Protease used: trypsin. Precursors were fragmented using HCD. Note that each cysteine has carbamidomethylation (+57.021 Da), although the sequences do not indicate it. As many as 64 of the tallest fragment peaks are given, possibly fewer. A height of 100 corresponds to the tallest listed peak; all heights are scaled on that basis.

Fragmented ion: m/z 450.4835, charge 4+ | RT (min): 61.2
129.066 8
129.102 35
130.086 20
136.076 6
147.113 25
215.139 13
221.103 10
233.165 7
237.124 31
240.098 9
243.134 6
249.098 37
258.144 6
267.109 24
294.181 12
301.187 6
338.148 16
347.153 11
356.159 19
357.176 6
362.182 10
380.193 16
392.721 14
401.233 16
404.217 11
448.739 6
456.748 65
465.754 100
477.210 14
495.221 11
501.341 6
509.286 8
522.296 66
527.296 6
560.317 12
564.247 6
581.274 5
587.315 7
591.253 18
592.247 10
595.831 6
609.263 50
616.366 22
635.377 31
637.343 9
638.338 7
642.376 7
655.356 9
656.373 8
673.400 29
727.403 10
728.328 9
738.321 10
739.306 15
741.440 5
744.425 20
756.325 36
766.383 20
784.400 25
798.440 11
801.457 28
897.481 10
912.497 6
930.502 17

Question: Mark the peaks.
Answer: y1 +K 147.113, y4 +AGE 404.217, y5 +R 560.317, y6 +L 673.400, y7 +Q 801.457, y7^2 401.233, y8 +E 930.502, y8^2 465.754, y9^2 +L 522.296, y10^2 +F 595.831, b2 +EH 267.109, b3 +I 380.193, b4 +D 495.221, b5 +N 609.263, b6 +F 756.325, y1-H2O 129.102, y1-NH3 130.086, y2-H2O 258.144, y6-NH3 656.373, y7-NH3^2 392.721, y8-H2O 912.497, y8-H2O^2 456.748, y10-NH3^2 587.315, b2-H2O 249.098, b3-H2O 362.182, b4-H2O 477.210, b5-H2O 591.253, b6-H2O 738.321, b6-NH3 739.306, AG internal 129.066, LE-CO internal 215.139, LE internal 243.134, EQLR internal 527.296

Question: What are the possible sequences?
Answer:
1) EHIDNFLEQLRAGEK: 99%